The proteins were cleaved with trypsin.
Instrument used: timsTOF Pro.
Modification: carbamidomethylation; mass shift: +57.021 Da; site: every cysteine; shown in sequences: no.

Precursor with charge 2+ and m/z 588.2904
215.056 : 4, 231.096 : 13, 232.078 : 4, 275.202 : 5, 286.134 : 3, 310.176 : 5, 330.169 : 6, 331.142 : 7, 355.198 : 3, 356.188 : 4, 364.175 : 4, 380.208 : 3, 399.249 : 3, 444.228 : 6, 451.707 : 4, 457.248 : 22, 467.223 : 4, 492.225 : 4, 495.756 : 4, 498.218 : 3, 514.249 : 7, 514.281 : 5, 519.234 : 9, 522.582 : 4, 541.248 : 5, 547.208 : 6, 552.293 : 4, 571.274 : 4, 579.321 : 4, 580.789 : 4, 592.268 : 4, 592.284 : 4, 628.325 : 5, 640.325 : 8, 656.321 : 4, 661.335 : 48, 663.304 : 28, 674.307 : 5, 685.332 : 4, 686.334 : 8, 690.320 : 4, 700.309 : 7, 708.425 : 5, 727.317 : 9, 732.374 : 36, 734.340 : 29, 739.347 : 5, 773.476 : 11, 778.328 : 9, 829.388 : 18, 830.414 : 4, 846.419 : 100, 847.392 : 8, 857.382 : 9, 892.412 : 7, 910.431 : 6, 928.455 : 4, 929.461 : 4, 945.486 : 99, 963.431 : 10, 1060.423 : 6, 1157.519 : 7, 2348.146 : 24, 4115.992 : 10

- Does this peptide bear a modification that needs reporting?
  Modifications to report: none.

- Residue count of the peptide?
  Residue count: 10.

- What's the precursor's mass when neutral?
  Multiplying (m/z − 1.00728) by 2 gives a neutral mass of 1174.566 Da.

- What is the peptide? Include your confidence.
  TEVNAGFFYK (confident)

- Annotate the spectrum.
  231.10 [b2], 310.18 [y2], 330.17 [b3], 457.25 [y3], 498.22 [b5-NH3], 661.34 [y5], 732.37 [y6], 829.39 [y7-NH3], 846.42 [y7], 928.46 [y8-NH3], 929.46 [y8-NH3 iso1], 945.49 [y8]
Likely interfering peptide: ACVLAAAWCR [z=2] - 232.08 [b2], 331.14 [b3], 444.23 [b4], 592.27 [y4], 663.30 [y5], 734.34 [y6]